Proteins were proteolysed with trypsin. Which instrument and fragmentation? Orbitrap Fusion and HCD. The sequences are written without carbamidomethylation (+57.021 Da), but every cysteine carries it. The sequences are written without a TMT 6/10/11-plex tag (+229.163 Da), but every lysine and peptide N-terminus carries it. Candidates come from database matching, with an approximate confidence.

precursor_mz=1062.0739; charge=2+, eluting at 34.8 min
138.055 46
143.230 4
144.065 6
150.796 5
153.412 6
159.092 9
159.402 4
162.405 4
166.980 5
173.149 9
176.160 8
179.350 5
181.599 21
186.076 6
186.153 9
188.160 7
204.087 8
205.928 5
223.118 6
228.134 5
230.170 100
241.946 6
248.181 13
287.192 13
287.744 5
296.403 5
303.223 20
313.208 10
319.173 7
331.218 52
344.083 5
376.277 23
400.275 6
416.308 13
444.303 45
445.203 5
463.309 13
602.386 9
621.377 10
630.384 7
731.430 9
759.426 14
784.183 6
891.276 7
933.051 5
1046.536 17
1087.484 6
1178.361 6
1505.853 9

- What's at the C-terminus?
  Lysine (K).

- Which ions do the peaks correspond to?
  376.277: y(1) +K, 463.309: y(2) +S, 621.377: y(4) +SA, 331.218: b(1) +T, 444.303: b(2) +L, 630.384: b(3) +W, 759.426: b(4) +E, 1046.536: b(7) +TGE, 731.430: y(5)-18, 303.223: a(1), 416.308: a(2), 602.386: a(3), 445.203: int QTQS, 159.092: immonium W, 230.170: cleaved tag

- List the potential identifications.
  TLWETGEVQTQSASK - 0.99

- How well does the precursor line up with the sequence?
  Theory gives m/z 1062.0729; the error is then +1.0 ppm.

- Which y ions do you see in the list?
  y1, y2 and y4.

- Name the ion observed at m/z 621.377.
  The peak at m/z 621.377 is assigned to y(4), which represents the last 4 residues (SASK), charge 1+.